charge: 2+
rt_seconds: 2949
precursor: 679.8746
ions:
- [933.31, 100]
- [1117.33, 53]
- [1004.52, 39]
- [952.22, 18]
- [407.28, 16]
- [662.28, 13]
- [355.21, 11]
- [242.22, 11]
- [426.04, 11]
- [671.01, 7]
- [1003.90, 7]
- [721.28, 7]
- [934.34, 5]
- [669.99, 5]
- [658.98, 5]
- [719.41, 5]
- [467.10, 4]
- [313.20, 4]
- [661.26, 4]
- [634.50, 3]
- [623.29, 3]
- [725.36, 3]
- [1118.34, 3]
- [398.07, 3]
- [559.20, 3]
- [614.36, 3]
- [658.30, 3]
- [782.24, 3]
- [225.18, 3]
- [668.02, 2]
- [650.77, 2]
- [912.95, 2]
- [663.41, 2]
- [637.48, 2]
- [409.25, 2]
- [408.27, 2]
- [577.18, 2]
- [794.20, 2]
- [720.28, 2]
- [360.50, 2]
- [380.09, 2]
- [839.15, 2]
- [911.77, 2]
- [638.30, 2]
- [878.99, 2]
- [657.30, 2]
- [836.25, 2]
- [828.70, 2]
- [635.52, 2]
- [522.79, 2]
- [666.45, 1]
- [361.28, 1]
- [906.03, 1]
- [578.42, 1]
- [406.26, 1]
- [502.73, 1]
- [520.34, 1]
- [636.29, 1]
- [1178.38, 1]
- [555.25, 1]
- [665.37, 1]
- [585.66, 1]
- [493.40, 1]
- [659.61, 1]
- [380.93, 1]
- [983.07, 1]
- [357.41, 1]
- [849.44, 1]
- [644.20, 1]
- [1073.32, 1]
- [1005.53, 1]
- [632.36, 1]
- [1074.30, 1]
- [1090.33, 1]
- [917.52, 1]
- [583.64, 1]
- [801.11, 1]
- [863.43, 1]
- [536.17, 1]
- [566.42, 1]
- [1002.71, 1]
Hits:
1. IQIAPDSGGLPER[+6.0201], probability 99%
Mods: a heavy SILAC label on R13 | Formula: C52[13C]6H97N17O20 | Share of listed intensity explained: 68% | Bond coverage: 8 of 12 | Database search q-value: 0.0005 | Source protein: Far upstream element-binding protein 1 (Fubp1, Q91WJ8) | Species: Mus musculus | Precursor neutral mass: 1357.735 Da | Order not fixed by the main ion series: P5-D6, G9-L10, P11-R13
Explained peaks: b2-NH3 225.18, b2 242.22, b3 355.21, y3 407.28, b4-NH3 409.25, b4 426.04, y12++ 623.29, y6 634.50, y6 isotope 635.52, precursor-H2O++ 671.01, y7 721.28, b7 725.36, b8 782.24, y9 933.31, b10 952.22, y10 1004.52, y10 isotope 1005.53, y11 1117.33, y11 isotope 1118.34

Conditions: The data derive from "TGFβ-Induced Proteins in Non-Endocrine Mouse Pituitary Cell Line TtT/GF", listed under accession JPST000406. Source organism: Mus musculus. The study asks which proteins are induced by TGFβ in the mouse pituitary cell line TtT/GF, which has folliculostellate and pericyte-like properties. SILAC was used: vehicle-treated cells in light medium were mixed with heavy-labelled cells treated with TGFβ or with the TGFβ receptor I inhibitor SB431542, in three experiments, with fractionated samples measured twice. TtT/GF cells SILAC-labelled (light Arg/Lys vs 13C6 Arg/Lys); vehicle (light) mixed with TGFβ or SB431542 (heavy) samples; proteins fractionated into about 24 fractions; LC-MS/MS on LTQ Orbitrap. Sample conditions: strain: TtT/GF; material: cultured cells; silac mix: vehicle (light) and TGFβ (heavy); fraction: fraction 3. The peptides come from proteins digested with trypsin. The instrument was LTQ Orbitrap. The fragment scans are low resolution (about ±0.5 m/z).